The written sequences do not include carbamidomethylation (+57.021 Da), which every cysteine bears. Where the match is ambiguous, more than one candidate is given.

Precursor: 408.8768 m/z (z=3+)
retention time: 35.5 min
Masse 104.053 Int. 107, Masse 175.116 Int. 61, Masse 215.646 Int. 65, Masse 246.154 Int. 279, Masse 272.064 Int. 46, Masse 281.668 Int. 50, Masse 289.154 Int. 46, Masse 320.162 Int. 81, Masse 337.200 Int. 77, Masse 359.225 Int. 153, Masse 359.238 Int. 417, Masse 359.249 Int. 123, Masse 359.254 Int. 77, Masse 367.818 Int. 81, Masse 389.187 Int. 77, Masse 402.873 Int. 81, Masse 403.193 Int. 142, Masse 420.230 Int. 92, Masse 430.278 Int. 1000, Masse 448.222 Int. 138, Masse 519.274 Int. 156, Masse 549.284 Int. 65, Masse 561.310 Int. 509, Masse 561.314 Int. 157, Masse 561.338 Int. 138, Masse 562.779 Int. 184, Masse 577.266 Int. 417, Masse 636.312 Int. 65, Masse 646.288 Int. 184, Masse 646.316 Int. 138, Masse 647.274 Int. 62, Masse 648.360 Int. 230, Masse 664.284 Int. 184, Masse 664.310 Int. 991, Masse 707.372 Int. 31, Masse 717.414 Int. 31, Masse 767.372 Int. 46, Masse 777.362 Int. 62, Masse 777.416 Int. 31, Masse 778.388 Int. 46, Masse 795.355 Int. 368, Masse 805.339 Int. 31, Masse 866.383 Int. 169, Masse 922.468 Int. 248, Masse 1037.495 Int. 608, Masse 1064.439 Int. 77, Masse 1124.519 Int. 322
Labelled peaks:
- 175.116: y1+
- 246.154: y2+
- 359.238: y3+
- 430.278: y4+
- 215.646: y4++
- 561.314: y5+
- 648.360: y6+
- 448.222: b3+
- 577.266: b4+
- 664.310: b5+
- 795.355: b6+
- 866.383: b7+
- 646.288: b5-H2O+
- 647.274: b5-NH3+
- 420.230: a3+
- 636.312: a5+
- 402.873: precursor-H2O+++
- 403.193: precursor-NH3+++
- 104.053: immonium M
Best candidate: RYQESMAIAR [0.99]
Molecular formula: C51H85N17O16S
Calculated mass: 1223.6081 Da
Precursor mass error: +0.4 ppm
Share of listed intensity explained: 57%
Backbone bonds with an ion: 7 of 9
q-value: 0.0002

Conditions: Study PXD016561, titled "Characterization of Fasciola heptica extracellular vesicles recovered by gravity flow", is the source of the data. Sample origin: Fasciola hepatica. The sample: material: extracellular vesicles from excretory-secretory products; time: adult stage, 5 h culture; extract: gravity flow dialysis isolation. The peptides result from digestion with trypsin.